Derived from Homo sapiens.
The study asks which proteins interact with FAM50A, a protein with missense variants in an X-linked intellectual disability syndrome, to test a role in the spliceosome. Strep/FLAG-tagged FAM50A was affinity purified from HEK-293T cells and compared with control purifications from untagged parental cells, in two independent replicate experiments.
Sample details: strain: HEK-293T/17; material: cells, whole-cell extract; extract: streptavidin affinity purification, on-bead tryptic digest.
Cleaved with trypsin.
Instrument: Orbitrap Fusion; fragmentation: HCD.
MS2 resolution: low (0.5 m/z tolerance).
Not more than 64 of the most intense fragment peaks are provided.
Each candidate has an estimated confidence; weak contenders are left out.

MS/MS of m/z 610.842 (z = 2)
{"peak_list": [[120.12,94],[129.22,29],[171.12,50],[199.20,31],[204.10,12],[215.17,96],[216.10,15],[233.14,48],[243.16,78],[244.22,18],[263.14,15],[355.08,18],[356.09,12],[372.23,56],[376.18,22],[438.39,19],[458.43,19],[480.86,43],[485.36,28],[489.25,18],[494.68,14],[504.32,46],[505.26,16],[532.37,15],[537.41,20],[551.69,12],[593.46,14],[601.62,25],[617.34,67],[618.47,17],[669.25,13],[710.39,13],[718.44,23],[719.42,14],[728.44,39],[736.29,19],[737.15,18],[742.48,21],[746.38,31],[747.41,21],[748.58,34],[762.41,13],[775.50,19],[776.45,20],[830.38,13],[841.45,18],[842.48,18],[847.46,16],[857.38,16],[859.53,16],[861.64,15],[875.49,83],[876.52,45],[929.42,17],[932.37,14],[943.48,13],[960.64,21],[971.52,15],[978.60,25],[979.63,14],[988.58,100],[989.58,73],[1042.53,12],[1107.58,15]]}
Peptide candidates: {"IEEIKDFLLT": "high, 99%"}
Modifications: none
Monoisotopic mass: 1219.6700 Da
Bonds covered: 7 of 9
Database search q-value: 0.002
Protein match: Large ribosomal subunit protein eL38 (RPL38, P63173)
Taxon: Homo sapiens
Residues the ladder does not order: K5-D6, L9-T10
Annotated peaks: b8+ 988.58, a2+ 215.17, b7+ 875.49, b2+ 243.16, b8+ 13C 989.58, b3+ 372.23, y2+ 233.14, b7+ 13C 876.52, b6+ 728.44, b4+ 485.36, y8+ 978.60, y6-H2O+ 718.44, y8-H2O+ or a8+ 960.64, b7++ 438.39, a7+ 847.46, y9+ 1107.58, b8-NH3+ 971.52, y8+ 13C 979.63, b6-H2O+ 710.39